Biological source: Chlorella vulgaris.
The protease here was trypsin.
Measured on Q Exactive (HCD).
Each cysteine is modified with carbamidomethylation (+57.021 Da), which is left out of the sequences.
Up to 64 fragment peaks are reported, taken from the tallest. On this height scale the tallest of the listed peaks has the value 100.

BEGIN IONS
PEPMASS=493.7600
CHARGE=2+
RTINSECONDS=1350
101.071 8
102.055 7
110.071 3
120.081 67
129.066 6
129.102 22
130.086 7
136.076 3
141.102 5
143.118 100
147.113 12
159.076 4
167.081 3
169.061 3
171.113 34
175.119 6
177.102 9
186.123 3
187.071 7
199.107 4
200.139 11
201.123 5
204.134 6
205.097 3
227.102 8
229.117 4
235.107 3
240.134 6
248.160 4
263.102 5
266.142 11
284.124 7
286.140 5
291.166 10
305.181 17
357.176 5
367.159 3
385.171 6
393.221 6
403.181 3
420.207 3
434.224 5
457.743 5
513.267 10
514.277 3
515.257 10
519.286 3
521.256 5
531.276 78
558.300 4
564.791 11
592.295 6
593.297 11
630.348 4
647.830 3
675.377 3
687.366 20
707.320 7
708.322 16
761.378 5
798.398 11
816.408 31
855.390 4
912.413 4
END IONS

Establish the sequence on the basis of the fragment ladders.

With a charge of 2+, the precursor at m/z 493.7600 amounts to 985.505 Da as a neutral molecule.

Reading the y ions from the C-terminus, with water plus a proton (19.018) as the start:
y1 147.113: +128.095 = K
y2 248.160: +101.047 = T
y3 305.181: +57.021 = G
y4 434.224: +129.043 = E
y5 531.276: +97.052 = P
y6 630.348: +99.072 = V
y7 687.366: +57.018 = G
y8 816.408: +129.042 = E
Remainder from the last y ion to MH+: 170.10 = a gap (could be A + V, or G + L/I, in either order)

b series read N-terminus first; origin at a proton (1.007):
b2 171.113: +170.106 = a gap (could be A + V, or G + L/I, in either order)
b ion 357.176: +186.063 = a gap (could be W, or A + D, or E + G, in either order)

Reading, N- to C-terminus: [gap 170.106]EGVPEGTK (unresolved stretches are given as masses).

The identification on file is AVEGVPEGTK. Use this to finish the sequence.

- AV: calculated 170.106, observed 170.106
Whole peptide: calculated 985.508 Da, measured 985.505.

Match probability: 99%
Peak identities: 102.055 [immonium E], 129.102 [y1-H2O], 130.086 [y1-NH3], 143.118 [a2], 147.113 [y1], 159.076 [GT internal], 169.061 [EG-H2O internal], 171.113 [b2], 187.071 [EG internal], 199.107 [PE-CO internal], 201.123 [VE-CO internal], 227.102 [PE internal], 229.117 [VE internal], 248.160 [y2], 266.142 [y5^2], 284.124 [PEG internal], 286.140 [VEG internal], 305.181 [y3], 357.176 [b4], 385.171 [PEGT internal], 434.224 [y4], 513.267 [y5-H2O], 531.276 [y5], 630.348 [y6], 687.366 [y7], 798.398 [y8-H2O], 816.408 [y8]